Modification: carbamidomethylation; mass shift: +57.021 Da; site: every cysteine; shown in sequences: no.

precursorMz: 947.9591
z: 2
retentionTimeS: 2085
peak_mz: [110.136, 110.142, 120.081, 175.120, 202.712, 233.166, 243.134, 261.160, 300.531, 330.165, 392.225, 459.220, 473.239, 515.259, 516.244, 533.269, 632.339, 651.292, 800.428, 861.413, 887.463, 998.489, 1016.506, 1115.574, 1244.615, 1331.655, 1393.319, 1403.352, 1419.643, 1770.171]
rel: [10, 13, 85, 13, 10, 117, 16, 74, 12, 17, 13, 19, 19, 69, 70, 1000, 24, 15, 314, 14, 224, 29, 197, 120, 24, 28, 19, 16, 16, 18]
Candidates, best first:
#1 FLQ(+0.98)SSSEVESPAVPSSSR (98%)
Modified residues: deamidation on Q3
Molecular formula: C80H127N21O32
Calculated monoisotopic mass: 1893.8956 Da
Precursor error: +4.2 ppm
Bond coverage: 10 of 17
Source protein: Protein MCM10 homolog (MCM10, Q7L590)
Position in protein: 584-601
Species: Homo sapiens
Neutral mass: 1893.904 Da
Order not shown by the fragments: F1-L2, Q3-S5, P11-A12, P14-S17
Identified fragments: 175.120 = y1 +R, 533.269 = y5, 632.339 = y6 +V, 800.428 = y8 +PA, 887.463 = y9 +S, 1016.506 = y10 +E, 1115.574 = y11 +V, 1244.615 = y12 +E, 1331.655 = y13 +S, 261.160 = b2 +FL, 515.259 = y5-H2O, 516.244 = y5-NH3, 998.489 = y10-H2O, 459.220 = b4-H2O, 233.166 = a2, 243.134 = int. LQ(+0.98), 330.165 = int. LQ(+0.98)S, 120.081 = immonium F

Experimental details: Sample: Homo sapiens. The protein sample was treated with trypsin for digestion. Precursors were fragmented using HCD.